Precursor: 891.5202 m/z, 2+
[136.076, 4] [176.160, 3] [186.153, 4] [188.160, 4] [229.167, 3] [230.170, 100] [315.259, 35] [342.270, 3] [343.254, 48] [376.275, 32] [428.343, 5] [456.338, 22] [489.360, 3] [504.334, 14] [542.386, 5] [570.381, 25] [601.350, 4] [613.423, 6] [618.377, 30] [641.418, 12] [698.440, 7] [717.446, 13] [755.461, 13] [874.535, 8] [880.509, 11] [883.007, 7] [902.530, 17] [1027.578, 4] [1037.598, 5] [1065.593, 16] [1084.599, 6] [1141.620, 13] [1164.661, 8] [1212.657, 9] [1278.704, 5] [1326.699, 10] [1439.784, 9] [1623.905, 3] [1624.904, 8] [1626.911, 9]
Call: [TMT6plex]-IINAGGFYVNQK[TMT6plex] (very strong, 99%)
Elemental formula: C77[13C]8H134N18[15N]2O21
Mass error: +1.0 ppm
Matched intensity: 93%
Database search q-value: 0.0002
Measured neutral mass: 1781.026 Da
Residues whose order the peaks leave open: none
Fragment ions:
[136.076, 4][imm. Y] [176.160, 3][unassigned] [186.153, 4][unassigned] [188.160, 4][unassigned] [229.167, 3][unassigned] [230.170, 100][tag ion] [315.259, 35][a1] [342.270, 3][unassigned] [343.254, 48][b1] [376.275, 32][y1] [428.343, 5][a2] [456.338, 22][b2] [489.360, 3][unassigned] [504.334, 14][y2] [542.386, 5][a3] [570.381, 25][b3] [601.350, 4][y3-NH3] [613.423, 6][a4] [618.377, 30][y3] [641.418, 12][b4] [698.440, 7][b5] [717.446, 13][y4] [755.461, 13][b6] [874.535, 8][a7] [880.509, 11][y5] [883.007, 7][prec-NH3²⁺] [902.530, 17][b7] [1027.578, 4][y6] [1037.598, 5][a8] [1065.593, 16][b8] [1084.599, 6][y7] [1141.620, 13][y8] [1164.661, 8][b9] [1212.657, 9][y9] [1278.704, 5][b10] [1326.699, 10][y10] [1439.784, 9][y11] [1623.905, 3][unassigned] [1624.904, 8][unassigned] [1626.911, 9][unassigned]

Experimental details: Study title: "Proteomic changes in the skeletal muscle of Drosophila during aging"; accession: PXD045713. Organism of origin: Drosophila melanogaster. The study asks how the skeletal muscle proteome of Drosophila changes with age, as part of work on the ubiquitin-conjugating enzyme UBE2D/eff in proteostasis. Thoraces from young (1-week) and old (8-week) male w1118 flies (5 biological replicates each) were TMT-labelled, pooled and fractionated, so every run holds all samples. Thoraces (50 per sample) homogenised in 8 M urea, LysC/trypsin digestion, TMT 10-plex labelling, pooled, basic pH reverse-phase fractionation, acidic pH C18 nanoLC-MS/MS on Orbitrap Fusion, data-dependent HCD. Conditions of this sample: run type: fraction series; strain: w1118; material: thorax (skeletal muscle), male; mixed conditions: age 1 week and 8 weeks; fraction: 12. The peptides result from digestion with trypsin. The instrument in this experiment was Orbitrap Fusion; ions were fragmented by HCD.